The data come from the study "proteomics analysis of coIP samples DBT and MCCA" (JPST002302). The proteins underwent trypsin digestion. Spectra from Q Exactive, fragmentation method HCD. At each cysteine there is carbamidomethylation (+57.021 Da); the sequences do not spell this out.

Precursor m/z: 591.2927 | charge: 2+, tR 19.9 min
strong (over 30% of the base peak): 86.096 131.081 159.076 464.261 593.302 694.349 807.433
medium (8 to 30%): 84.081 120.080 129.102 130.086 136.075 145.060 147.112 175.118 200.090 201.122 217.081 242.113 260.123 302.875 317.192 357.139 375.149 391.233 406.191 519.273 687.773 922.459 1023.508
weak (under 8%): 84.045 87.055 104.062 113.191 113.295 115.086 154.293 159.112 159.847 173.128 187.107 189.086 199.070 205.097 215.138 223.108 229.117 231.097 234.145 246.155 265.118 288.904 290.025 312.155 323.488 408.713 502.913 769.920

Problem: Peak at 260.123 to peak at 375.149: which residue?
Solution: The separation is 115.026, consistent with aspartate (D) at residue mass 115.027.

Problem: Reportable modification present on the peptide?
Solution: No reportable modification.

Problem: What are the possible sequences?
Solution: SATDLTEFAAR (prob. 0.99)

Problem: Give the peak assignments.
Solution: 694.349 (y6) | 86.096 (L/I immonium) | 131.081 (a2) | 159.076 (b2) | 807.433 (y7) | 464.261 (y4) | 593.302 (y5) | 922.459 (y8) | 175.118 (y1) | 1023.508 (y9) | 217.081 (TD internal) | 120.080 (F immonium) | 357.139 (b4-H2O) | 260.123 (b3) | 242.113 (b3-H2O) | 317.192 (y3) | 201.122 (DL-CO internal) | 375.149 (b4) | 189.086 (TD-CO internal) | 246.155 (y2) | 229.117 (DL internal) | 199.070 (TD-H2O internal) | 84.045 (E-H2O immonium) | 215.138 (LT internal) | 231.097 (TE internal)

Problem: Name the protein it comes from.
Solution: 3-ketoacyl-CoA thiolase, mitochondrial (Acaa2, Q8BWT1), residues 28 to 38.